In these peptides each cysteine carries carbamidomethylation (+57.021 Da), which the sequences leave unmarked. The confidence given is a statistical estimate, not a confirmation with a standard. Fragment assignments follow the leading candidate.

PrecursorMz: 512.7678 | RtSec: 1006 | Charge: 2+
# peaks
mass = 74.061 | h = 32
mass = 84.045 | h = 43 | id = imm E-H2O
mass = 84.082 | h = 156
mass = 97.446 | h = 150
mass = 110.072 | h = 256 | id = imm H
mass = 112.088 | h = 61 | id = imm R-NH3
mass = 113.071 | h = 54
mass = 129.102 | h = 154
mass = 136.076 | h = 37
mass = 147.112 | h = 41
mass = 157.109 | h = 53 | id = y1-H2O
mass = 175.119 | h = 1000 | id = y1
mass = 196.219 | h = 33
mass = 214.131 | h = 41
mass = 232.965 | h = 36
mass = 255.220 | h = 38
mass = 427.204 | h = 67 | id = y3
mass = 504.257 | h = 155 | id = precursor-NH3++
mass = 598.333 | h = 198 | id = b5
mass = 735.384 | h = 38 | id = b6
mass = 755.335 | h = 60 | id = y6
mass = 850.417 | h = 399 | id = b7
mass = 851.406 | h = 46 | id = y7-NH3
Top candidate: RLQAEHDR [firm, 98%]
Chemical formula: C41H69N17O14
Calculated mass: 1023.5210 Da
Matched intensity: 76%
Bond coverage: 4 of 7
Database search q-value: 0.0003
Species: Mus musculus
Precursor neutral mass: 1023.521 Da
Residues the ladder does not order: R1-L2, Q3-E5

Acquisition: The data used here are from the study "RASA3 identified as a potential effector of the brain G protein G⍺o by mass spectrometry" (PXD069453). Species sampled: Mus musculus. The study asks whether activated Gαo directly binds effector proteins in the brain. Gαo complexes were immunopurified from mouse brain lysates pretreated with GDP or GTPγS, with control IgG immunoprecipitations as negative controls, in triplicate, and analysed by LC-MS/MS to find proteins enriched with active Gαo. The sample: material: whole brain lysate immunoprecipitate; treatment: anti-Gαo IP, GDP; dose: 100 µM nucleotide; extract: gel plug in-gel tryptic digest. Protein digestion was performed with trypsin. MS instrument: Q Exactive Plus | fragmentation: HCD.